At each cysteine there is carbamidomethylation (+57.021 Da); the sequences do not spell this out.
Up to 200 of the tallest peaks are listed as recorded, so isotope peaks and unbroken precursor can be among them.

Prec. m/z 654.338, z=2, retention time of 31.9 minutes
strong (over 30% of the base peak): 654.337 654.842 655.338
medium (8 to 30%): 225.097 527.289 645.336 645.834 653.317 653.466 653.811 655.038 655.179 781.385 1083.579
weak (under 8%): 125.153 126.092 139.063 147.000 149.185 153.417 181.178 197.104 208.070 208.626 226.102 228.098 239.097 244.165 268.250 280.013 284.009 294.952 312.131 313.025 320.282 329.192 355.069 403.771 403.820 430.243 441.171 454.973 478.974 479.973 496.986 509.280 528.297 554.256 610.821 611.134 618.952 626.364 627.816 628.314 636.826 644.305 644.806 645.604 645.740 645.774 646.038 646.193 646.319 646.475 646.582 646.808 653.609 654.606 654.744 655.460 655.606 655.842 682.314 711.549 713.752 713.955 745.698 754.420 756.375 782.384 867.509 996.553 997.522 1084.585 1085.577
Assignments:
329.19: y3
430.24: y4
527.29: y5
626.36: y6
754.42: y7
867.51: y8
996.55: y9
1083.58: y10
610.82: y11^2
225.10: b2
312.13: b3
441.17: b4
554.26: b5
682.31: b6
781.39: b7
509.28: y5-H2O
197.10: a2
645.34: precursor-H2O^2
654.34: precursor^2
226.10: b2 iso1
528.30: y5 iso1
654.84: precursor^2 iso1
655.34: precursor^2 iso2
655.84: precursor^2 iso3
782.38: b7 iso1
1084.59: y10 iso1
Candidate: SHSELQVPTPGR
Confidence: confident, 99%
PTMs: none; Elemental formula: C55H90N18O19; Monoisotopic mass: 1306.6630 Da; Share of listed intensity explained: 62%; Species: Homo sapiens; Neutral mass: 1306.661 Da; Residues the ladder does not order: P10-R12

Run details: The specimen is from Homo sapiens. The fragments were produced by HCD.